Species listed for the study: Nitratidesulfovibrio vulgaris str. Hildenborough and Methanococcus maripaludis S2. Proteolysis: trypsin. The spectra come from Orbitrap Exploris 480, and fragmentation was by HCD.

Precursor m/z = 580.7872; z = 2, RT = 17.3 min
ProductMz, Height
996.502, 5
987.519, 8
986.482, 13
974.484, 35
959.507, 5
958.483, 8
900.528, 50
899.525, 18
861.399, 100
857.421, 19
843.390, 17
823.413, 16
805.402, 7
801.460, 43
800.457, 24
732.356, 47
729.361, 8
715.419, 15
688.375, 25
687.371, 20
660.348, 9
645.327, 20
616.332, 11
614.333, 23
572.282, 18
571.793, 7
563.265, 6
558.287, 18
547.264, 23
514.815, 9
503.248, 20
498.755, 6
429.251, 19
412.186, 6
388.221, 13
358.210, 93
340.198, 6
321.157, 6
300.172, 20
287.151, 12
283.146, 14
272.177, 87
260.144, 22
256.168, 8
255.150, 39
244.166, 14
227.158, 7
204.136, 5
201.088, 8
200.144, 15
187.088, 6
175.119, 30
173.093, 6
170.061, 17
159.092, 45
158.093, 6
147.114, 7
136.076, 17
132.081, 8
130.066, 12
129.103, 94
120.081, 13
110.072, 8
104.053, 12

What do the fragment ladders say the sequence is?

At charge 2+, a precursor m/z of 580.7872 gives a neutral mass of 1159.560 Da.

y series, C-terminal end first, starting from the mass of water plus a proton (19.018):
y1 147.114: +128.096 = K
y2 204.136: +57.022 = G
y4 358.210: +154.074 = perhaps G + P (order unknown)
y5 429.251: +71.041 = A
y6 558.287: +129.036 = E
y7 645.327: +87.040 = S
y8 732.356: +87.029 = S
y9 861.399: +129.043 = E
y10 974.484: +113.085 = L/I
From the final y ion to the whole peptide (MH+): 186.08 = W

These steps get as far as WLESSEA{154.074}GK, leaving the gaps open. Each L may be isoleucine.

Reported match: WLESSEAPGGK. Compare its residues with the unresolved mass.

PG accounts for the 154.074 gap (calc. 154.074).
Peptide mass: 1159.551 Da (calculated).

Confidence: 99%
Fragment ions: 147.114 is y1 | 204.136 is y2 | 358.210 is y4 | 429.251 is y5 | 558.287 is y6 | 645.327 is y7 | 732.356 is y8 | 861.399 is y9 | 974.484 is y10 | 300.172 is b2 | 129.103 is y1-18 | 340.198 is y4-18 | 843.390 is y9-18 | 272.177 is a2 | 159.092 is imm(W)